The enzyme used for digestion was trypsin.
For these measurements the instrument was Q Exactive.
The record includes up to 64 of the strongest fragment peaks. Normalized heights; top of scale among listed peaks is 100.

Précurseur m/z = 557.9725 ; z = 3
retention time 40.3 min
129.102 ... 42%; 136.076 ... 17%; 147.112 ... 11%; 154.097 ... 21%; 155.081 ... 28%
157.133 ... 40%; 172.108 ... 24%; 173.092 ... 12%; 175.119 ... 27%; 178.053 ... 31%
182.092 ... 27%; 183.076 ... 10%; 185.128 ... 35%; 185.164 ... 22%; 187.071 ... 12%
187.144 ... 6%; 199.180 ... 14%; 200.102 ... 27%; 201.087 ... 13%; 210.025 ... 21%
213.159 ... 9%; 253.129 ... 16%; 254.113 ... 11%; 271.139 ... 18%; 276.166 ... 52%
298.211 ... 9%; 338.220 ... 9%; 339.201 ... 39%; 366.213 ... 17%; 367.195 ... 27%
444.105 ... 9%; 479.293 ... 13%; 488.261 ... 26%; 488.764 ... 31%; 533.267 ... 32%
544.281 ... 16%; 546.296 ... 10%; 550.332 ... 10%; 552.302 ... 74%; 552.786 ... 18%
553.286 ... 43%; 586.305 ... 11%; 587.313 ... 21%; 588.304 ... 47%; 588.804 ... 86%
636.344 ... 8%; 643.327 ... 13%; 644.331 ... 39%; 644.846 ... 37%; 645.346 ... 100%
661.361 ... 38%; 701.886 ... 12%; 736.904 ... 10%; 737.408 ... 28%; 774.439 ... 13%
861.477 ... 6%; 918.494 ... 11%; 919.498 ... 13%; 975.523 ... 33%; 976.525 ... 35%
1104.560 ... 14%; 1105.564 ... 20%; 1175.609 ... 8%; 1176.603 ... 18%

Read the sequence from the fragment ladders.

The precursor has m/z 557.9725 and charge 3+, which gives a neutral mass of 1670.896 Da.

Reading the y ions from the C-terminus, with water plus a proton (19.018) as the start:
y1 175.119: +156.101 = R
y2 276.166: +101.047 = T
y4 533.267: +257.101 = possibly A + W, or C(+57.02) + P, or E + Q
y5 661.361: +128.094 = K
y6 774.439: +113.078 = L/I
y7 861.477: +87.038 = S
y8 918.494: +57.017 = G
y9 975.523: +57.029 = G
y10 1104.560: +129.037 = E
y11 1175.609: +71.049 = A
Subtract the last y ion from the whole peptide (MH+): 496.29 = an unread stretch

Series: b; read from: N-terminus; start: a proton (1.007):
b2 200.102: +199.095 = possibly A + Q
b3 271.139: +71.037 = A

Across the two ladders, b 271.139 to the complement of y 1175.609: 226.16 = possibly L/I + L/I

These singly charged ions give only part of the sequence: (199.095 Da)A(226.16 Da)AEGGSLK(257.101 Da)TR. I and L are not distinguished.

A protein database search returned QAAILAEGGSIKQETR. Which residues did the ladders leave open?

- QA: calculated 199.096, observed 199.095
- IL: calculated 226.168, observed 226.16
- QE: calculated 257.101, observed 257.101
The peptide's calculated mass is 1670.895 Da.

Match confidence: 99%
What each peak is:
175.119 → y_1 +R
276.166 → y_2 +T
533.267 → y_4 +QE
661.361 → y_5 +K
774.439 → y_6 +I
861.477 → y_7 +S
918.494 → y_8 +G
975.523 → y_9 +G
488.261 → y_9^2
1104.560 → y_10 +E
552.786 → y_10^2
1175.609 → y_11 +A
588.304 → y_11^2
644.846 → y_12^2 +L
736.904 → y_14^2 +AI
200.102 → b_2 +QA
271.139 → b_3 +A
644.331 → y_5-NH3
182.092 → b_2-H2O
183.076 → b_2-NH3
253.129 → b_3-H2O
254.113 → b_3-NH3
366.213 → b_4-H2O
367.195 → b_4-NH3
479.293 → b_5-H2O
550.332 → b_6-H2O
172.108 → a_2
552.302 → precursor-NH3^3
157.133 → int(AI-CO)
173.092 → int(AE-CO)
185.128 → int(AI)
187.071 → int(EG)
201.087 → int(AE)
298.211 → int(AIL)
488.764 → y_9^2 13C
976.525 → y_9 13C
1105.564 → y_10 13C